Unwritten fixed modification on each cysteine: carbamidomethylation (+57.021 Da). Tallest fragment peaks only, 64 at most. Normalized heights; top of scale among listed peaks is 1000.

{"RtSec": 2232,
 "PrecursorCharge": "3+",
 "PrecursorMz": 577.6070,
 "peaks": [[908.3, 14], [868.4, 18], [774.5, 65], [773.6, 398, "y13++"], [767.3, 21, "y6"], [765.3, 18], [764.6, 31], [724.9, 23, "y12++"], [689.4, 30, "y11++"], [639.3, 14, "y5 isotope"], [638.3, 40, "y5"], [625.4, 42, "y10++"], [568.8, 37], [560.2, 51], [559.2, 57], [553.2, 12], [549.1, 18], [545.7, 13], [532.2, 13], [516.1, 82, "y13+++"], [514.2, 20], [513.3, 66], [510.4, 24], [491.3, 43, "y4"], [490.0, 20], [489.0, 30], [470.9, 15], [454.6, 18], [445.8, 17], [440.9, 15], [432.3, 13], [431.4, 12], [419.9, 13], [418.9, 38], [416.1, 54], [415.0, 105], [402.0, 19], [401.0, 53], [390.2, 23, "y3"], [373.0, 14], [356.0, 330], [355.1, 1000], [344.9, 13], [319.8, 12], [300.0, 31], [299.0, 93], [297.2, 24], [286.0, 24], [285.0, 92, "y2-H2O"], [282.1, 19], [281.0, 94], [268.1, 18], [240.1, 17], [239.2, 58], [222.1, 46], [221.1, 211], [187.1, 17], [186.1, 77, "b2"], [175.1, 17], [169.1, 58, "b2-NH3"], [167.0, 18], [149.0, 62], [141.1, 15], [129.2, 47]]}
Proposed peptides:
- GQPAKHDETEFTSQR [high]
Modified residues: none
Molecular formula: C72H111N23O27
Precursor error: -1.6 ppm
Explained intensity: 24%
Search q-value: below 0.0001
Protein's organism: Mus musculus
Observed mass: 1729.799 Da

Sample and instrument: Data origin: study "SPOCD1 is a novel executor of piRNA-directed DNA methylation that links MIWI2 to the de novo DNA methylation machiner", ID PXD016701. The sample originates from Mus musculus. The study asks how the piRNA-guided protein MIWI2 directs de novo DNA methylation of young transposable elements in male foetal germ cells. Anti-HA affinity purifications from foetal testes of mice carrying HA-tagged SPOCD1 were compared with the same purification from wild-type testes to find SPOCD1-associated proteins, with lysates treated with benzonase. The sample: material: foetal testis; time: embryonic day 16.5; genotype: Spocd1 HA-tagged (Spocd1HA/+); treatment: benzonase; extract: anti-HA immunoprecipitation. Enzyme used for proteolysis: trypsin. Note that the data were acquired on Orbitrap Fusion Lumos with HCD fragmentation. Fragment m/z values are accurate only to about 0.5.